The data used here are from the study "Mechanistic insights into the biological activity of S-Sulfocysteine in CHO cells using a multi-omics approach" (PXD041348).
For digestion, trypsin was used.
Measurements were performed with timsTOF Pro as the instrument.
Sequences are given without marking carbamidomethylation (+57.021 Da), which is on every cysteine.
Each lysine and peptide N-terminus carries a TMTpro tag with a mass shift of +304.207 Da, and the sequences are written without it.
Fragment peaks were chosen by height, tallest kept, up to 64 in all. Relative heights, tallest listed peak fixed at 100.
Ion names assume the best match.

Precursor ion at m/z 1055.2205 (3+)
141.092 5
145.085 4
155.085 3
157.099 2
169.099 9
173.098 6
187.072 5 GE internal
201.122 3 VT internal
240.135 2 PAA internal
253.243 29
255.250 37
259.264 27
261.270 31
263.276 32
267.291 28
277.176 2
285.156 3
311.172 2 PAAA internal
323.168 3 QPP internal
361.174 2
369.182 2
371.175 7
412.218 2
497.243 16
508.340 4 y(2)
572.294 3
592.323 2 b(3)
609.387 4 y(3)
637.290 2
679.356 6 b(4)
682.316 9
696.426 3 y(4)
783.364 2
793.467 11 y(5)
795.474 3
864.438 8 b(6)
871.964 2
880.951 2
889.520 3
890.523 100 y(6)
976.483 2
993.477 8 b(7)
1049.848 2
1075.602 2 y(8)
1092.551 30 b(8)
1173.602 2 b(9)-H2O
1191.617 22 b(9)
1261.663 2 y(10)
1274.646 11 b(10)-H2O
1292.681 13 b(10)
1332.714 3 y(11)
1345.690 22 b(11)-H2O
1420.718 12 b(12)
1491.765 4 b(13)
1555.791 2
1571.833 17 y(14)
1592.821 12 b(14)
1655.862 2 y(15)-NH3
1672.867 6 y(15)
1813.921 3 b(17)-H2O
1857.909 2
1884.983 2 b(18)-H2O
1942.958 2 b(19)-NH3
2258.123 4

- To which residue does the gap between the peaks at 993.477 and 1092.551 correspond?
  Observed 99.074, residue mass 99.068, matched to valine (V).

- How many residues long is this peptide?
  Peptide length = 28 residues.

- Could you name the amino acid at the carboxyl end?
  K = lysine.

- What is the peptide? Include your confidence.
  DATSGQEVVTAGATPAAAGEGQPPSTGK (high, 99%)